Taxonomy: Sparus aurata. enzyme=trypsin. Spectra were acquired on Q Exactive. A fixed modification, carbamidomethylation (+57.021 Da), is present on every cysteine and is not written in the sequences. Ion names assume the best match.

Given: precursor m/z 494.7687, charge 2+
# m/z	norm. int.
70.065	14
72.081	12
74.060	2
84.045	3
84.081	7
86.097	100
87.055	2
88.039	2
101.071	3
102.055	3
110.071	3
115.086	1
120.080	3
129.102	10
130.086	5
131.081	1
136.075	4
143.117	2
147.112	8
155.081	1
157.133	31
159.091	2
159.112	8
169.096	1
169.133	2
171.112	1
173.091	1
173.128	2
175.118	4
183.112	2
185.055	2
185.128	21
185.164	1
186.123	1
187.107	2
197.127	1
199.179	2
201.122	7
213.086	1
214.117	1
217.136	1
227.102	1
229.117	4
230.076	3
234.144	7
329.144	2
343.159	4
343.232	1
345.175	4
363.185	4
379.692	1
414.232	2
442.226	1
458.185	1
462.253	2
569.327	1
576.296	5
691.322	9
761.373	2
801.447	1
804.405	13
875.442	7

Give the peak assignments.
86.097 = L/I immonium, 157.133 = a2, 185.128 = b2, 804.405 = y7, 72.081 = V immonium, 129.102 = y1-H2O, 691.322 = y6, 147.112 = y1, 875.442 = y8, 84.081 = K-NH3 immonium, 234.144 = y2, 201.122 = internal LD-CO, 576.296 = y5, 130.086 = y1-NH3, 363.185 = y3, 345.175 = y3-H2O, 343.159 = internal LDN, 229.117 = internal LD, 84.045 = E-H2O immonium, 102.055 = E immonium, 230.076 = internal DN, 88.039 = D immonium, 87.055 = N immonium, 462.253 = y4, 329.144 = internal DNV, 214.117 = internal NV, 186.123 = internal NV-CO, 442.226 = internal LDNV, 458.185 = internal DNVE

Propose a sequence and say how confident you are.
LALDNVESK
Confidence: 99%
Next best: nothing close

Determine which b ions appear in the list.
b2.